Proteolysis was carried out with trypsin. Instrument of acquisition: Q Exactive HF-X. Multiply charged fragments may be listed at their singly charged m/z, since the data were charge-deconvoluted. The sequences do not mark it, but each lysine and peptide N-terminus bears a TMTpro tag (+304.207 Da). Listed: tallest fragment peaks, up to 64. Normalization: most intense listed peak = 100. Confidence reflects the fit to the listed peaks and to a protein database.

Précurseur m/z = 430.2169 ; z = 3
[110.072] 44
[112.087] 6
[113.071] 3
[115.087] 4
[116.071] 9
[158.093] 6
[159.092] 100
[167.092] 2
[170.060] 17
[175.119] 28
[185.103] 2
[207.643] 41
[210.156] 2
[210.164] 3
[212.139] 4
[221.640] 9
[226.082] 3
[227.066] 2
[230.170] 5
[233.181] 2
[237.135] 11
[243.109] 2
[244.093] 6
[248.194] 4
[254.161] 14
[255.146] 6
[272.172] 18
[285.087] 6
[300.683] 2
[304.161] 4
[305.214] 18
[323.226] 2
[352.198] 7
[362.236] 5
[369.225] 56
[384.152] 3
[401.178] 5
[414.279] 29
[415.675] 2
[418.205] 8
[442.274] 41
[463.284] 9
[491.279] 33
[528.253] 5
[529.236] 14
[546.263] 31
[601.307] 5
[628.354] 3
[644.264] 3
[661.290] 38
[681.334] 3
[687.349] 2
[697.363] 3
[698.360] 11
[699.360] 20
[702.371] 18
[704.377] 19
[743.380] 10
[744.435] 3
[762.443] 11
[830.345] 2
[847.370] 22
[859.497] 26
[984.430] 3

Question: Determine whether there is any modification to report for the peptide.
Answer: No modifications to list.

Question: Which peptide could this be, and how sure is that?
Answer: HWDQNER
Est. probability: 99%

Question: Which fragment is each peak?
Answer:
W immonium	159.09
H immonium	110.07
b1+	442.27
y5+	661.29
y4+	546.26
a1+	414.28
y1+	175.12
y6+	847.37
intact tag	305.21
y4-NH3+	529.24
b3+	743.38
b1++	221.64
y3+	418.21
int DQ	244.09
y1-NH3+	158.09
R-NH3 immonium	112.09
y4-H2O+	528.25
y3-NH3+	401.18
y2+	304.16
y5-NH3+	644.26
b2+	628.35
y6-NH3+	830.35
y6-NH3++	415.68
int QN	243.11

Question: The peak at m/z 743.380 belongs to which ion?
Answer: What appears at m/z 743.380 is b3+, namely the first 3 residues (HWD), charge 1+.